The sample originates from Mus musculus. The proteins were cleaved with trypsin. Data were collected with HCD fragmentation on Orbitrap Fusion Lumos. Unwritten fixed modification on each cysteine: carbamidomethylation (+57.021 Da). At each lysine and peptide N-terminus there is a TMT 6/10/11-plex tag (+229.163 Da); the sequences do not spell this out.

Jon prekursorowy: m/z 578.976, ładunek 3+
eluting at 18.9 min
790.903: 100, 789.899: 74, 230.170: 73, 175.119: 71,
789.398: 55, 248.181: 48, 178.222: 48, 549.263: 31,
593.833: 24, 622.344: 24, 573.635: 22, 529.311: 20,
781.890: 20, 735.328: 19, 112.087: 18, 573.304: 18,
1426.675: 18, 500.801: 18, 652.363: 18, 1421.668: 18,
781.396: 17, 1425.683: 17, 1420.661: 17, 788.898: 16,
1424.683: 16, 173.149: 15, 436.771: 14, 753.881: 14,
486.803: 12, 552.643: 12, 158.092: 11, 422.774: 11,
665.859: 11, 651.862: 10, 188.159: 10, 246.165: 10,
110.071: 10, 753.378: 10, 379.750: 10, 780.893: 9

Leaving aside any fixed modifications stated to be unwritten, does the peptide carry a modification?
None to report.

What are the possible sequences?
GKGGNQGEGSTER (0.99)

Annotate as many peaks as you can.
175.119,y1
549.263,y5
735.328,y7
379.750,b4++
436.771,b5++
500.801,b6++
529.311,b7++
593.833,b8++
622.344,b9++
665.859,b10++
158.092,y1-NH3
573.304,parent-NH3+++
112.087,Imm-R-NH3
230.170,whole tag
573.635,parent-NH3+++ M+1